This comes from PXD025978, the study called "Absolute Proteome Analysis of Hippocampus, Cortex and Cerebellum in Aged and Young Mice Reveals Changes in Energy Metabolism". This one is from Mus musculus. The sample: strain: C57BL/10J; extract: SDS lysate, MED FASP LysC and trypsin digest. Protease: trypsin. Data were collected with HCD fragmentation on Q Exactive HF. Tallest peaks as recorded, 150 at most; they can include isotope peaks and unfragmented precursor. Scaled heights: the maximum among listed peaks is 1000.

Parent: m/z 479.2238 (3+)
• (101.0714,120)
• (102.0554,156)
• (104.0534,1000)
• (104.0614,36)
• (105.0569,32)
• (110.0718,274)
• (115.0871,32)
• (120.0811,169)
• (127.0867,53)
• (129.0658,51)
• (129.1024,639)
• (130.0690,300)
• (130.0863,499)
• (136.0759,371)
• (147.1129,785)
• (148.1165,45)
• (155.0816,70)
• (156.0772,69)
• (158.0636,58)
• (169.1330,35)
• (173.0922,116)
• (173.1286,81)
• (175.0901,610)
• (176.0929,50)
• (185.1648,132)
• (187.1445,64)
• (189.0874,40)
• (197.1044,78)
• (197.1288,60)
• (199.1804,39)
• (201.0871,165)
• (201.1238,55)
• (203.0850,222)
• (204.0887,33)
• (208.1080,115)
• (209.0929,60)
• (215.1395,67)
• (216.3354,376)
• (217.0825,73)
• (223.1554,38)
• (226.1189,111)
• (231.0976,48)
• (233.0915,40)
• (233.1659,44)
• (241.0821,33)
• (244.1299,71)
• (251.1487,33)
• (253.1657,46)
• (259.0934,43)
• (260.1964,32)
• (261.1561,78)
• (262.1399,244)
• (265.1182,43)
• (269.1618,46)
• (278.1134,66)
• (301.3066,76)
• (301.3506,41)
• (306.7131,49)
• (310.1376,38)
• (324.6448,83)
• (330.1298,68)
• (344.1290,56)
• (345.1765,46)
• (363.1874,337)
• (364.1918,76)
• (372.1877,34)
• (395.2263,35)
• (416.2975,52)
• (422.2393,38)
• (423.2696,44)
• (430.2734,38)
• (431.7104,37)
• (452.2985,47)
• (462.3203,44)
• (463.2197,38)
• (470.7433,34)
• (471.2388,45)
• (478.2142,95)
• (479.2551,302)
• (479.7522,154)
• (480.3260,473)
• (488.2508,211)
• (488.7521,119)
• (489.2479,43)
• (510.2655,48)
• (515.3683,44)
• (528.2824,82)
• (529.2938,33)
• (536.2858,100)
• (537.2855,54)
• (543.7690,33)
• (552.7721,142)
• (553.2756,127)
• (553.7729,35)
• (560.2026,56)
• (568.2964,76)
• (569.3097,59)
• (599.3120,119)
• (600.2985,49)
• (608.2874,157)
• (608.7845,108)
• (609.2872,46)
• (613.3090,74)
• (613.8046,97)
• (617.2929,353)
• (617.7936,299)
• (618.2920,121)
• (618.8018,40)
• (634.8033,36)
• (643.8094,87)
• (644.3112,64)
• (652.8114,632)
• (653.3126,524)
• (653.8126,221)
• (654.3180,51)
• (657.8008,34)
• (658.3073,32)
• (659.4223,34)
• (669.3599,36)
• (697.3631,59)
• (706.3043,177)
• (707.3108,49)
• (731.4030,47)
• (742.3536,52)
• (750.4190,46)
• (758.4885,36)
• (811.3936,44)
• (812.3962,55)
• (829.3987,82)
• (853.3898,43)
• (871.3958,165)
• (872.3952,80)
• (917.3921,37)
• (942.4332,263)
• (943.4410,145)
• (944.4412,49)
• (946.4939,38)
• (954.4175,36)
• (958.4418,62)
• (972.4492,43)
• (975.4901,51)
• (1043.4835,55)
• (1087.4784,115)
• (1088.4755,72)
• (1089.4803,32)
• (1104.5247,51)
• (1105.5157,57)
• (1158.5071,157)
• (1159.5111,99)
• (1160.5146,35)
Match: MAEELRPMDTDK - firm
Elemental formula: C58H98N16O22S2 | Calculated mass: 1434.6483 Da | Matched intensity: 53% | Source protein: Protein O-GlcNAcase (Oga, Q9EQQ9) | Taxon: Mus musculus
Labelled peaks:
immonium E	102.0554
immonium M	104.0534
immonium M 13C	105.0569
y_1-H2O	129.1024
y_1-NH3	130.0863
y_1	147.1129
y_1 13C	148.1165
y_3-H2O^2+	173.0922
a_2	175.0901
a_2 13C	176.0929
internal-DT-CO	189.0874
internal-AE	201.0871
b_2	203.0850
b_2 13C	204.0887
internal-DT	217.0825
y_4-NH3^2+	231.0976
internal-EE-H2O	241.0821
y_2-H2O	244.1299
internal-EE	259.0934
y_2	262.1399
internal-AEE	330.1298
internal-PMD	344.1290
y_3-H2O	345.1765
y_3	363.1874
y_3 13C	364.1918
y_7^2+	431.7104
y_8^2+	488.2508
y_8^2+ 13C	488.7521
y_9-H2O^2+	543.7690
y_9^2+	552.7721
y_9^2+ 13C	553.2756
y_9^2+ 13C2	553.7729
internal-PMDTD	560.2026
y_10-H2O^2+	608.2874
y_10-H2O^2+ 13C	608.7845
y_10-H2O^2+ 13C2	609.2872
y_10^2+	617.2929
y_10^2+ 13C	617.7936
y_10^2+ 13C2	618.2920
y_11-H2O^2+	643.8094
y_11-H2O^2+ 13C	644.3112
y_11^2+	652.8114
y_11^2+ 13C	653.3126
y_11^2+ 13C2	653.8126
y_11^2+ 13C3	654.3180
y_6	706.3043
y_6 13C	707.3108
b_8	958.4418
y_8	975.4901